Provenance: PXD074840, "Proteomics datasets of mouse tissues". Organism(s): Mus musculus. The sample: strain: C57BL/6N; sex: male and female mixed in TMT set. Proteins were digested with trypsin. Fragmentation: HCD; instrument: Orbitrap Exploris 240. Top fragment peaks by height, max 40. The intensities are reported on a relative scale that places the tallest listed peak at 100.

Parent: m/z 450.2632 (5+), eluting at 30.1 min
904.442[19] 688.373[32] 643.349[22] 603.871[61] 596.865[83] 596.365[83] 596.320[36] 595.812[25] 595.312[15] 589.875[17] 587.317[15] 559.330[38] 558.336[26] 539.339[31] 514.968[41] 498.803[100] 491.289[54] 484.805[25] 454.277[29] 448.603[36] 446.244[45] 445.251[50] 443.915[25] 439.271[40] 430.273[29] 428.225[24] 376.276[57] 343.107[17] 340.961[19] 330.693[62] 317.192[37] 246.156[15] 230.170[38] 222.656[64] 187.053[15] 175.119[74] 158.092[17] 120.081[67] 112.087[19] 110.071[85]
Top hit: (+229.16)-GK(+229.16)TNHPLHQAFLQAAR
Confidence in the match: secure, 99%
Molecular formula: C95[13C]8H165N29[15N]2O25
Backbone bonds with an ion: 11 of 15
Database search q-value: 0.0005
Source protein: Choline dehydrogenase, mitochondrial (Chdh, Q8BJ64)
Residues: 194-209
Taxon: Mus musculus
Precursor neutral mass: 2246.280 Da
Residues whose order the peaks leave open: G1-N4, P6-L7
Marked peaks:
175.12,y1
246.16,y2
317.19,y3
445.25,y4
558.34,y5
430.27,b4^2+
498.80,b5^2+
603.87,b7^2+
448.60,b8^3+
491.29,b9^3+
514.97,b10^3+
158.09,y1-NH3
428.23,y4-NH3
688.37,y6-NH3
110.07,immonium H
112.09,immonium R-NH3
120.08,immonium F
230.17,cleaved tag